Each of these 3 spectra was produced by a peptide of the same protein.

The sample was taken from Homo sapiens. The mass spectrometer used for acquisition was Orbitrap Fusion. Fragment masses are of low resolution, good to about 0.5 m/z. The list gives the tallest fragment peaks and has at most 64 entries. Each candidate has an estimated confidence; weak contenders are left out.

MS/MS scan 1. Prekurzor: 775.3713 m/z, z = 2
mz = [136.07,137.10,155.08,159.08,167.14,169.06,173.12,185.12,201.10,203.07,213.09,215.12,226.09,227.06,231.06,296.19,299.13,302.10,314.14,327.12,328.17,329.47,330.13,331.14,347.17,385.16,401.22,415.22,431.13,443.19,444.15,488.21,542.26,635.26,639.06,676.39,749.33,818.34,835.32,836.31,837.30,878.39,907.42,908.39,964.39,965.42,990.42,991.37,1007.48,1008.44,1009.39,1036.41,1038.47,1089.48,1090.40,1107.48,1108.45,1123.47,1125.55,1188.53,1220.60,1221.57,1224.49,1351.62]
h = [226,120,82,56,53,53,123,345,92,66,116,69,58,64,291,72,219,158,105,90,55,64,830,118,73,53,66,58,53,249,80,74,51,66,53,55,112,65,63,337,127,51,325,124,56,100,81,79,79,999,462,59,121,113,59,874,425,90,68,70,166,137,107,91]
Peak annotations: y1 185.12 | y2 314.14 | y3 401.22 | y4 488.21 | y5 635.26 | y6 749.33 | y7 836.31 | y8 907.42 | y9 1008.44 | y10 1107.48 | y11 1220.60 | b2 231.06 | b3 330.13 | b4 443.19 | b5 542.26 | y1-H2O 167.14 | y2-H2O 296.19 | y7-H2O 818.34 | y9-H2O 990.42 | y10-H2O 1089.48 | b2-H2O 213.09 | a2 203.07 | a3 302.10 | a4 415.22 | b4 M+1 444.15 | y7 M+1 837.30 | y8 M+1 908.39 | y9 M+1 1009.39 | y10 M+1 1108.45 | y11 M+1 1221.57
Best hit: DDVIVTASNFSSER[+10.0083] [confident]

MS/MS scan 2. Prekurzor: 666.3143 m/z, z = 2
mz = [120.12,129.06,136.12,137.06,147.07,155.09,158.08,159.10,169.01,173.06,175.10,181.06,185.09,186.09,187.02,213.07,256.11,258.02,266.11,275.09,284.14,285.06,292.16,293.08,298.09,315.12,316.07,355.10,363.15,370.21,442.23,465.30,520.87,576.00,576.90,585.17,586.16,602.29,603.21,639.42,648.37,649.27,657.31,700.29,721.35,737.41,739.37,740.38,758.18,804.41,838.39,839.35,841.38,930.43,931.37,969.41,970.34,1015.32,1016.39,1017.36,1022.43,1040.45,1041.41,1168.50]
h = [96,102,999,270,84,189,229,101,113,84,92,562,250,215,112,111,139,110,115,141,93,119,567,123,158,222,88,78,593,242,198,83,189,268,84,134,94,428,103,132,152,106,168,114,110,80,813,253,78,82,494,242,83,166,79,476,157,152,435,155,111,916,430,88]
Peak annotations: y1 185.09 | y2 298.09 | y4 442.23 | y5 602.29 | y6 739.37 | y6 2+ 370.21 | y7 838.39 | y8 969.41 | y9 1040.45 | y9 2+ 520.87 | y10 1168.50 | b2 292.16 | b3 363.15 | y6-H2O 721.35 | y9-H2O 1022.43 | b2-NH3 275.09 | b8-NH3 930.43 | b9-H2O 1016.39 | precursor-H2O 2+ 657.31 | y5 M+1 603.21 | y6 M+1 740.38 | y7 M+1 839.35 | b8-NH3 M+1 931.37 | y8 M+1 970.34 | y9 M+1 1041.41
Best hit: YQAMVHC[+57.0215]GSIR[+10.0083] [confident]

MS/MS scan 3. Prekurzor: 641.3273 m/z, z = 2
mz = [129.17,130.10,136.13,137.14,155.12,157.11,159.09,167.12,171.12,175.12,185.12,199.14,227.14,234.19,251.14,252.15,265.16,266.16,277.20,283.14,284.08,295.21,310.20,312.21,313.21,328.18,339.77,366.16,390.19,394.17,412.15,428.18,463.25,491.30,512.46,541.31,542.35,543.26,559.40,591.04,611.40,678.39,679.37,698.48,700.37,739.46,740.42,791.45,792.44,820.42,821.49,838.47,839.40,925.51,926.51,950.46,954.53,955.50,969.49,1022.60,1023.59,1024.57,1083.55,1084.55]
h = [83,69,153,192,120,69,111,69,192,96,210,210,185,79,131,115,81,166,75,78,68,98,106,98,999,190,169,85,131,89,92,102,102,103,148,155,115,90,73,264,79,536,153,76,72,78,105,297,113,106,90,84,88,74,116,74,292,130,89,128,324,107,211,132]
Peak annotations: y1 185.12 | y2 313.21 | y3 428.18 | y4 541.31 | y5 678.39 | y5 2+ 339.77 | y6 791.45 | y7 954.53 | y8 1083.55 | y9 2+ 591.04 | b2 199.14 | b3 328.18 | b4 491.30 | b8 969.49 | y1-H2O 167.12 | y2-H2O 295.21 | b3-H2O 310.20 | a2 171.12 | a4 463.25 | Y immonium 136.13 | y5 M+1 679.37 | y6 M+1 792.44 | y7 M+1 955.50 | y8 M+1 1084.55
Best hit: TPEYLHIDQR[+10.0083] [confident]

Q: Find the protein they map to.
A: GTP-binding protein 1 (GTPBP1, O00178).

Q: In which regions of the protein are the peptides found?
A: DDVIVTASNFSSER (345-358), YQAMVHCGSIR (509-519), TPEYLHIDQR (547-556).

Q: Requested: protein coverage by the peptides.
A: Sequence coverage: 35/669 residues, 5%.